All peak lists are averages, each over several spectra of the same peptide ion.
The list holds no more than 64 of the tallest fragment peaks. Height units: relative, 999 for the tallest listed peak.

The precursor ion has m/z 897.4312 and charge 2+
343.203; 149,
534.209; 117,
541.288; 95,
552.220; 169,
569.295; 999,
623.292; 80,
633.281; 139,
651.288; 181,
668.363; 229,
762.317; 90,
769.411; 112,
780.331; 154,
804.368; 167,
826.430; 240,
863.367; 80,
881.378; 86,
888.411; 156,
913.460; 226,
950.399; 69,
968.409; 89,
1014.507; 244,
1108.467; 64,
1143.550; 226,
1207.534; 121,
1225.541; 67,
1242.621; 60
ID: SVYSDVETSGTVPEPAR
Certainty: 99%
Close rivals: none
Modifications: none | Chemical formula: C76H120N20O30 | Theoretical neutral mass: 1792.8479 Da
Marked peaks:
y3+	343.203
y5+	569.295
y6+	668.363
y7+	769.411
y8+	826.430
y9+	913.460
y10+	1014.507
y11+	1143.550
y12+	1242.621
y15++	804.368
b5+	552.220
b6+	651.288
b7+	780.331
b8+	881.378
b9+	968.409
b12+	1225.541
b5-H2O+	534.209
b6-H2O+	633.281
b7-H2O+	762.317
b8-H2O+	863.367
b9-H2O+	950.399
b11-H2O+	1108.467
b12-H2O+	1207.534
a6+	623.292
p-H2O++	888.411

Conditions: The material is from Zea mays. Peptides were fragmented with CID.